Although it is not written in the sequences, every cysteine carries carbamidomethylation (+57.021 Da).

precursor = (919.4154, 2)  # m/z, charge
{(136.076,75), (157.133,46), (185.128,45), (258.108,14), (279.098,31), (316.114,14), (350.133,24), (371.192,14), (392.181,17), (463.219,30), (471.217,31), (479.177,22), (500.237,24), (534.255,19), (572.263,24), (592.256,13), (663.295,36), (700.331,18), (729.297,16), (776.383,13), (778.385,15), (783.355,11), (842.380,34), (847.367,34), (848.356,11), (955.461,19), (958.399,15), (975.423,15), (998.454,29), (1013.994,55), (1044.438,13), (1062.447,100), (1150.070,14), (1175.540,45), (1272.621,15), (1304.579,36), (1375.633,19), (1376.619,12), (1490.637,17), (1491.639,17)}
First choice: ALYDAELSQM(ox)QTHISD
Match probability: 0.99
Other possibilities: -
Modifications: oxidation on M10
Chemical formula: C77H120N20O30S
Error: -2.0 ppm
Matched intensity: 75%
Cleavages seen: 11 of 15
Peak labels:
m/z 471.217: y4
m/z 572.263: y5 +T
m/z 700.331: y6 +Q
m/z 847.367: y7 +M(ox)
m/z 975.423: y8 +Q
m/z 1062.447: y9 +S
m/z 1175.540: y10 +L
m/z 1304.579: y11 +E
m/z 1375.633: y12 +A
m/z 1490.637: y13 +D
m/z 185.128: b2 +AL
m/z 463.219: b4 +YD
m/z 534.255: b5 +A
m/z 663.295: b6 +E
m/z 776.383: b7 +L
m/z 958.399: y8-NH3
m/z 998.454: y9-CH4SO
m/z 1044.438: y9-H2O
m/z 157.133: a2
m/z 279.098: internal YD
m/z 316.114: internal DAE
m/z 350.133: internal YDA
m/z 392.181: internal LYD
m/z 479.177: internal YDAE
m/z 136.076: immonium Y
m/z 1491.639: y13 isotope

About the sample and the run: The sample comes from Homo sapiens. Fragmentation used: HCD.